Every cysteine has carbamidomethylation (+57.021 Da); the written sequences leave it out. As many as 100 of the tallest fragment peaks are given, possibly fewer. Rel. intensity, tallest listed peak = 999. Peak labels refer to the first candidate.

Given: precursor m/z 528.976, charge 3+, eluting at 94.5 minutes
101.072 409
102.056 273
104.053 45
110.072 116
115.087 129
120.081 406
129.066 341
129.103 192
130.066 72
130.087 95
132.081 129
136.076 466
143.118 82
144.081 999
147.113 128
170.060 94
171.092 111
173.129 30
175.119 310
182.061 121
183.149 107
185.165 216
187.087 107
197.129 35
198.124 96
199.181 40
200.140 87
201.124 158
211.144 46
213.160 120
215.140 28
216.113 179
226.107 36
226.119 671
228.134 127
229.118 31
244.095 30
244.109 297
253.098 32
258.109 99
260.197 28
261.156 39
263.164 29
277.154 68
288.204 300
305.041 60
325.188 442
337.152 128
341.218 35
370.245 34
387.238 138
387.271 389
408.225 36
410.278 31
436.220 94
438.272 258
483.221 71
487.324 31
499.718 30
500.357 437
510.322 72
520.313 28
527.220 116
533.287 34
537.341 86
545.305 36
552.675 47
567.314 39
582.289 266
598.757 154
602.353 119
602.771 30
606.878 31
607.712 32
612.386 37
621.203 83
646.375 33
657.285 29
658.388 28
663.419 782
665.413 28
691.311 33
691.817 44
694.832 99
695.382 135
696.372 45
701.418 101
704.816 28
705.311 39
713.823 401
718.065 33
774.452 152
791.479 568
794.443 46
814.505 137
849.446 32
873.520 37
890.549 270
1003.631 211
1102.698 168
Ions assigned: 663.419: y5, 791.479: y6, 136.076: imm(Y), 325.188: PQV internal, 500.357: y4, 101.072: a2, 387.271: y3, 129.066: b2, 175.119: y1, 288.204: y2, 102.056: imm(E), 890.549: y7, 582.289: b6, 438.272: PQVL internal, 1003.631: y8, 1102.698: y9, 774.452: y6-NH3, 337.152: b4-H2O, 258.109: b3, 537.341: PQVLV internal, 483.221: b5, 794.443: b8, 873.520: y7-NH3, 341.218: QVL internal, 370.245: y3-NH3
Proposed sequence: GAEPQVLVQYLVLR
Probability: 0.99
PTMs: none | Monoisotopic mass: 1583.9035 Da | Intensity explained: 45% | Cleavages seen: 11 of 13 | Protein: Putative peptidyl-tRNA hydrolase PTRHD1 (PTRHD1, Q6GMV3) | Protein positions: 19-32 | Residues the ladder does not order: G1-A2, P4-Q5

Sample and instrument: Taxonomy: Homo sapiens. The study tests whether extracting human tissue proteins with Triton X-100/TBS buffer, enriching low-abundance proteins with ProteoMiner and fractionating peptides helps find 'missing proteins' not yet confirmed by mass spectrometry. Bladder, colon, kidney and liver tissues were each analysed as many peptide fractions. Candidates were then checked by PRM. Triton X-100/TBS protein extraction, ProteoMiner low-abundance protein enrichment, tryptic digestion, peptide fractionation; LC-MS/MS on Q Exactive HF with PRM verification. The sample: material: kidney tissue; method: LC-MS/MS, Q Exactive HF. Spectra were acquired by HCD fragmentation.